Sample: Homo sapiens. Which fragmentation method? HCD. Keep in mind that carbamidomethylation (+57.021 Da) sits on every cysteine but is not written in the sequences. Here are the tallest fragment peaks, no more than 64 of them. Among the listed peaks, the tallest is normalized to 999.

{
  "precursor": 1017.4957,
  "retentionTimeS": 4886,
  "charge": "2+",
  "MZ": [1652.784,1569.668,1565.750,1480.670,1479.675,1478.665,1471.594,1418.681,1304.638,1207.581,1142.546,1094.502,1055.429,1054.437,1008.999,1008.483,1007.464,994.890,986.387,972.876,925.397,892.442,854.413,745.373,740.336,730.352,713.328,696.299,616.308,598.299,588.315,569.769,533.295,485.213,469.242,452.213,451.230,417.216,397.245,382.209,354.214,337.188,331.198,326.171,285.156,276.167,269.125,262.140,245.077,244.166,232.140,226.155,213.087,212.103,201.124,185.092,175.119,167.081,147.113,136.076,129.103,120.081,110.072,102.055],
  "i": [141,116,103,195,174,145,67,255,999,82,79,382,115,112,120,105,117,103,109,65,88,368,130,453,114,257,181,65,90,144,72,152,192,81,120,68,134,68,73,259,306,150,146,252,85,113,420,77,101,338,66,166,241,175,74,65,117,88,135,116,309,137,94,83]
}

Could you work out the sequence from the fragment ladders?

The uncharged mass of the precursor at m/z 1017.4957 (2+) is 2032.977 Da.

y series, read from the C-terminus, starting from water plus a proton (19.018):
y1 147.113: +128.095 = K
y2 244.166: +97.053 = P
y3 331.198: +87.032 = S
y5 533.295: +202.097 = a gap, perhaps A + M, or T + T
y7 745.373: +212.078 = a gap, perhaps D + P
y8 892.442: +147.069 = F
y9 1007.464: +115.022 = D
y10 1094.502: +87.038 = S
y11 1207.581: +113.079 = L/I
y12 1304.638: +97.057 = P
y13 1418.681: +114.043 = N
y14 1565.750: +147.069 = F
y15 1652.784: +87.034 = S
From the end of the y ladder to the whole peptide (MH+): 381.20 = a gap, not read here

b ions in order from the N-terminus, measured from a proton (1.007):
b2 212.103: +211.096 = a gap, perhaps N + P
b3 269.125: +57.022 = G
b4 382.209: +113.084 = L/I
b5 469.242: +87.033 = S
b6 616.308: +147.066 = F
b7 730.352: +114.044 = N
b? 1142.546: +412.194 = a gap, not read here

That gives [gap 211.096]GLSFNPLSDF[gap 212.078][gap 202.097]SPK; these steps do not settle the rest. L stands for leucine or isoleucine, which have the same mass.

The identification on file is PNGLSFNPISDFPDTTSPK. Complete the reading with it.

211.096 Da is PN, whose residues add up to 211.096.
212.078 Da is PD, whose residues add up to 212.080.
202.097 Da is TT, whose residues add up to 202.095.
Peptide mass: 2032.974 Da (calculated).

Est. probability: 0.99
Explained peaks: 147.113 -> y1, 244.166 -> y2, 331.198 -> y3, 533.295 -> y5, 745.373 -> y7, 892.442 -> y8, 1007.464 -> y9, 1094.502 -> y10, 1207.581 -> y11, 1304.638 -> y12, 1418.681 -> y13, 1565.750 -> y14, 1652.784 -> y15, 212.103 -> b2, 269.125 -> b3, 382.209 -> b4, 469.242 -> b5, 616.308 -> b6, 730.352 -> b7, 1142.546 -> b11, 129.103 -> y1-H2O, 226.155 -> y2-H2O, 451.230 -> b5-H2O, 452.213 -> b5-NH3, 598.299 -> b6-H2O, 713.328 -> b7-NH3, 354.214 -> a4, 588.315 -> a6, 1008.483 -> precursor-H2O++, 167.081 -> SP-H2O internal, 185.092 -> SP internal, 201.124 -> LS internal, 213.087 -> PD internal, 285.156 -> NGL internal, 120.081 -> imm. F